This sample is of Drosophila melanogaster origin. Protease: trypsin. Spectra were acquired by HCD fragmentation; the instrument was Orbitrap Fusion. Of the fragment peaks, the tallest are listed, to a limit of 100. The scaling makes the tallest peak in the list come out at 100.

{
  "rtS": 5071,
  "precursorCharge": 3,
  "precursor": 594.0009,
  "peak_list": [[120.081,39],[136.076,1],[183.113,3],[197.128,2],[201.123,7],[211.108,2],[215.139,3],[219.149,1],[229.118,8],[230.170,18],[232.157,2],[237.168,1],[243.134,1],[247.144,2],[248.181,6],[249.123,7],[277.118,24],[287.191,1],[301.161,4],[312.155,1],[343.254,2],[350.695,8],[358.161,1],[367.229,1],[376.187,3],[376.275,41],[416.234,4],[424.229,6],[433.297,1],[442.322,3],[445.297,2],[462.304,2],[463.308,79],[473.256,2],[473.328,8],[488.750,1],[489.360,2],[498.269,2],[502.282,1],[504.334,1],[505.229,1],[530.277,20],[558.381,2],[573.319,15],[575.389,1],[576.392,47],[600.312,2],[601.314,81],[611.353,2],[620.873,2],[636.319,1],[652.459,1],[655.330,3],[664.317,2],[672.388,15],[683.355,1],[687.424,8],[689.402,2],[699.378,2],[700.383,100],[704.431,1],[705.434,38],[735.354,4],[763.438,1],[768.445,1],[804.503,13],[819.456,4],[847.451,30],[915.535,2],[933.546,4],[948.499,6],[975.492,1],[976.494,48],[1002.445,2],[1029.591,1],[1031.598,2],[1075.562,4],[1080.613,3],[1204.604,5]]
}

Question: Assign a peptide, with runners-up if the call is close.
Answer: (tmt)-GENAVFEVELSK(tmt)
Confidence in the match: 99%
Runners-up: none close

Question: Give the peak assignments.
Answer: 376.275: y1+, 463.308: y2+, 232.157: y2++, 576.392: y3+, 705.434: y4+, 804.503: y5+, 933.546: y6+, 1080.613: y7+, 287.191: b1+, 416.234: b2+, 530.277: b3+, 601.314: b4+, 700.383: b5+, 847.451: b6+, 976.494: b7+, 1075.562: b8+, 1204.604: b9+, 445.297: y2-H2O+, 558.381: y3-H2O+, 687.424: y4-H2O+, 915.535: y6-H2O+, 683.355: b5-NH3+, 502.282: a3+, 573.319: a4+, 672.388: a5+, 819.456: a6+, 948.499: a7+, 183.113: internal-LS-H2O, 201.123: internal-LS, 211.108: internal-EV-H2O, 215.139: internal-EL-CO, 219.149: internal-VF-CO, 229.118: internal-EV, 243.134: internal-EL, 247.144: internal-VF, 249.123: internal-FE-CO, 277.118: internal-FE, 358.161: internal-EVE, 376.187: internal-VFE, 505.229: internal-FEVE, 120.081: Imm-F, 230.170: tag ion

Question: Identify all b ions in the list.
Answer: b1, b2, b3, b4, b5, b6, b7, b8 and b9.

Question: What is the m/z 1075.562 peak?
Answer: Assignment for m/z 1075.562: b8+, i.e. the first 8 residues (GENAVFEV), charge 1+.